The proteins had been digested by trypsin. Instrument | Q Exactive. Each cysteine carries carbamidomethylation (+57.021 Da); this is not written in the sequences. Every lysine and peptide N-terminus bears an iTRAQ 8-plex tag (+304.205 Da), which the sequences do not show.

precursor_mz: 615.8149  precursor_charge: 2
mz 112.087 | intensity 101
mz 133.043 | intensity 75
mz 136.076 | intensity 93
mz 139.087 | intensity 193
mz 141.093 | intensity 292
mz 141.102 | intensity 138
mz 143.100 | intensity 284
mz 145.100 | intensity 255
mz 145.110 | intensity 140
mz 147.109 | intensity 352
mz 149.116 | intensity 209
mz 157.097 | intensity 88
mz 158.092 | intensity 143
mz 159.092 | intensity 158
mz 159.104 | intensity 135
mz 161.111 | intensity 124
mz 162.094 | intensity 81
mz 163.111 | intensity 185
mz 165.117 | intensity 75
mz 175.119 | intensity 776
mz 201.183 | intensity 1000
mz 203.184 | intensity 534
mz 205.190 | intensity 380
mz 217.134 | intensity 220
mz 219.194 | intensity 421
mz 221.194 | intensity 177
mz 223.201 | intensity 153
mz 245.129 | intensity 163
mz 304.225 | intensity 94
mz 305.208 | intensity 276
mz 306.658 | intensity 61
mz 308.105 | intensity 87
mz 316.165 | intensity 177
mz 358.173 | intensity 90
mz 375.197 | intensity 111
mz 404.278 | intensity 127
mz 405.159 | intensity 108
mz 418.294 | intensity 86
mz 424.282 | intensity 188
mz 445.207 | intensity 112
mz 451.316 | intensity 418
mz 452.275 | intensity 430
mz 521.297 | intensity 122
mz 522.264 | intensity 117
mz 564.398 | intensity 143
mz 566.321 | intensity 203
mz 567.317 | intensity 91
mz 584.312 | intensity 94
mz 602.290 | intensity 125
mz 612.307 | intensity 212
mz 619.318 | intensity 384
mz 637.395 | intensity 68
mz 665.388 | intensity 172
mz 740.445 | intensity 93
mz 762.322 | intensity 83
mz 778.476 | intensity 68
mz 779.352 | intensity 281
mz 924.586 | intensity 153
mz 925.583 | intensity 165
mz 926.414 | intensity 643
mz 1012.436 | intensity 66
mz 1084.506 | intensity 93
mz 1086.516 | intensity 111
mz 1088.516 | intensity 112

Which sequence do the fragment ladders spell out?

For the precursor at m/z 615.8149 in charge state 2+, the neutral mass is 1229.615 Da.

Reading from the C-terminal end, the y series starts at water plus a proton (19.018):
y1 175.119: +156.101 = R
y3 375.197: +200.078 = a gap consistent with A + E
y4 522.264: +147.067 = F
y5 619.318: +97.054 = P
y6 779.352: +160.034 = C(+57.02)
Interval from the last y ion to the full peptide (MH+): 451.27 = F with the terminal +304.21

b ladder from the N-terminus, baseline proton = 1.007:
b1 452.275: +451.268 = F with the terminal +304.21
b2 612.307: +160.032 = C(+57.02)

These singly charged ions give only part of the sequence: FCPF<gap 200.078>R.

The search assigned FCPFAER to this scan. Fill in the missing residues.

AE accounts for the 200.078 gap (calc. 200.080).
The whole peptide comes to 1229.617 Da, against 1229.615 measured.

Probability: 98%
Peak labels: 175.119: y1; 375.197: y3; 522.264: y4; 619.318: y5; 779.352: y6; 452.275: b1; 612.307: b2; 158.092: y1-NH3; 358.173: y3-NH3; 602.290: y5-NH3; 762.322: y6-NH3; 424.282: a1; 584.312: a2; 316.165: int. PFA; 405.159: int. CPF; 445.207: int. PFAE; 112.087: immonium R-NH3; 133.043: immonium C(cam)